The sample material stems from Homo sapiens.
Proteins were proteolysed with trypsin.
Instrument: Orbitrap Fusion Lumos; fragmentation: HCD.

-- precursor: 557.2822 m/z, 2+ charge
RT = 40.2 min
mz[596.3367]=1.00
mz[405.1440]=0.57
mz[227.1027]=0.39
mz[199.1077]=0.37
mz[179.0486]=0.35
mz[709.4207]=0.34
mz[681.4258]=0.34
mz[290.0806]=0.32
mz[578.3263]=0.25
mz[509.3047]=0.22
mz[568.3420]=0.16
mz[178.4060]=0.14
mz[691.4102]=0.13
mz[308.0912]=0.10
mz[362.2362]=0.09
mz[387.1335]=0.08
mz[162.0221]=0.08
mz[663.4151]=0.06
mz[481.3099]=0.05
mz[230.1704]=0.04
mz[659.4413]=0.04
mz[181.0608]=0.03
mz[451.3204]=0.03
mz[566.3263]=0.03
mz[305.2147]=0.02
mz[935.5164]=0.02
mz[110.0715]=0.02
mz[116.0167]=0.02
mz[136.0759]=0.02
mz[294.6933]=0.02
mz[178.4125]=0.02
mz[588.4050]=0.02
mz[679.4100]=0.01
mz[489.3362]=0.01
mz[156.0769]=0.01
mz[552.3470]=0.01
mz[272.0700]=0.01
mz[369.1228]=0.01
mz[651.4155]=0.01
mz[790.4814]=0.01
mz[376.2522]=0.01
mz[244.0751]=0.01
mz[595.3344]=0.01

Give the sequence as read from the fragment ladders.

The neutral mass of the precursor (m/z 557.2822, 2+) is 1112.550 Da.

y ions read from the C-terminal end; the starting point is water plus a proton (19.018):
y1 179.0486: +160.0308 = C(+57.02)
y2 308.0912: +129.0426 = E
y3 405.1440: +97.0528 = P
Intact peptide (MH+) less the final y ion: 708.41 = an unassigned stretch

From the N-terminus, the b series, with one proton (1.007) as its origin:
b1 362.2362: +361.2289 = G with the terminal +304.21
b2 509.3047: +147.0685 = F
b3 596.3367: +87.0320 = S
b4 709.4207: +113.0840 = L/I
b6 935.5164: +226.0957 = a gap that may be E + P (this step gives no order)
MH+ less water exceeds the last b ion by 160.03, corresponding to C(+57.02)

It matches [TMTpro]-GFSIPEC[Carbamidomethyl], which is 1112.550 Da by calculation. Note that the steps do not separate L from I.

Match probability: 0.99
Peak identities: 179.0486 y(1), 199.1077 int. PE-CO, 227.1027 int. PE, 290.0806 y(2)-H2O, 305.2147 cleaved tag, 308.0912 y(2), 362.2362 b(1), 387.1335 y(3)-H2O, 405.1440 y(3), 481.3099 a(2), 509.3047 b(2), 568.3420 a(3), 578.3263 b(3)-H2O, 596.3367 b(3), 681.4258 a(4), 691.4102 b(4)-H2O, 709.4207 b(4), 935.5164 b(6)